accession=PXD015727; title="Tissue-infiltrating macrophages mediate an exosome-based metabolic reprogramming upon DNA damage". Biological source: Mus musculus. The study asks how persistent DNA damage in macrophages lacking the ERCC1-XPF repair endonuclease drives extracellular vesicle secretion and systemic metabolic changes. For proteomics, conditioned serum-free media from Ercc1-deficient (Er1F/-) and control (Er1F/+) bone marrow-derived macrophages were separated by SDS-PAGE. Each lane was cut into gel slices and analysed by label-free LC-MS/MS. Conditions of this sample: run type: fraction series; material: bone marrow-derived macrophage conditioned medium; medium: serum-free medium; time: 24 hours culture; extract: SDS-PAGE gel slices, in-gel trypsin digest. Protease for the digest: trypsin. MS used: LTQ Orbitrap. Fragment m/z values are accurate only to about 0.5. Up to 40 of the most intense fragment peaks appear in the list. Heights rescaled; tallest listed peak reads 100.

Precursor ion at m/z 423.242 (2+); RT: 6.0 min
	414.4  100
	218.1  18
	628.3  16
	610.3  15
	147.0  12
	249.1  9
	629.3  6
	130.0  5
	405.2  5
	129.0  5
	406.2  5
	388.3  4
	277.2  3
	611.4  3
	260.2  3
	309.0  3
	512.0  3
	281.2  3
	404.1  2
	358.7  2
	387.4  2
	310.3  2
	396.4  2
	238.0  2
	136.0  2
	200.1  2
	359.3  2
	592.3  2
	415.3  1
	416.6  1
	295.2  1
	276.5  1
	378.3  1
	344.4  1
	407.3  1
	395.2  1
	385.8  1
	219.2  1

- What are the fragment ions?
  147.0  y(1)
218.1  y(2)
358.7  y(7)^2
628.3  b(6)
396.4  b(4)-18
610.3  b(6)-18
414.4  parent-18^2
629.3  b(6) iso1

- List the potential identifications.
  EGKVVDAK (95%)

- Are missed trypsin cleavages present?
  Missed sites: 1, after K3.

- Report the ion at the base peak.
  m/z 414.4 is identified as parent-18^2, representing the whole peptide after loss of water.

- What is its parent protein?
  Histone-binding protein RBBP4 (Rbbp4, Q60972), residues 213 to 220.

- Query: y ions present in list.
  y1, y2 and y7.